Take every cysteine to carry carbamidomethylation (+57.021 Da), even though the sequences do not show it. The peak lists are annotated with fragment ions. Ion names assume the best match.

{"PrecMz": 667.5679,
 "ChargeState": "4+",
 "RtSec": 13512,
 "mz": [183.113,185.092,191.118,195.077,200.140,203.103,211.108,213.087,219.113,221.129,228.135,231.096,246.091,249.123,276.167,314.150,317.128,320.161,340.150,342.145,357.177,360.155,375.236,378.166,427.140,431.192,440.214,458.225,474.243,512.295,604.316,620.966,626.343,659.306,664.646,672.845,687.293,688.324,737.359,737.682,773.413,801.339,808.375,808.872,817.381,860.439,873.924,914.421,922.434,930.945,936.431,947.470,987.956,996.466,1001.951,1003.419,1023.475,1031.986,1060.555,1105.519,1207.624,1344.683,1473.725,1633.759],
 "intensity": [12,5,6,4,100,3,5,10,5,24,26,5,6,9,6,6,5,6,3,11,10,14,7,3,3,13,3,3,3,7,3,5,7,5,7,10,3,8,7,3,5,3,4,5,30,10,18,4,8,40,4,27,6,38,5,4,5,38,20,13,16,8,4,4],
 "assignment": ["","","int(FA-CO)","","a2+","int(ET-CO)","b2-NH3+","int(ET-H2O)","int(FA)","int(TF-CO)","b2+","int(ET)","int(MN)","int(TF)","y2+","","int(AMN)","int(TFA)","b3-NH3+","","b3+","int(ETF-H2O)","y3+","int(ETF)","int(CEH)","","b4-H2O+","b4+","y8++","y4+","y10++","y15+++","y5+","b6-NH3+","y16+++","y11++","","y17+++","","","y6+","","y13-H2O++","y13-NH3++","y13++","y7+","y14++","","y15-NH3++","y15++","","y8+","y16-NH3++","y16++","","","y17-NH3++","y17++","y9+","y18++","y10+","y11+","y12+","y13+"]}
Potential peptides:
1) NIETFAMNICEHFLSSFNHVTR (confidence 99%)
Chemical formula: C117H175N33O35S2; Calculated mass: 2666.2370 Da; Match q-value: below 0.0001; Source protein: Uricase (Uox, P25688); Protein positions: 86-107; Observed mass: 2666.242 Da; Order taken from the database: N1-I2, T21-R22

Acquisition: The sample was sourced from Mus musculus. Conditions of this sample: material: primary hepatocytes; genotype: liver-specific Cluh knockout. Enzyme: trypsin. Measured on Q Exactive (HCD).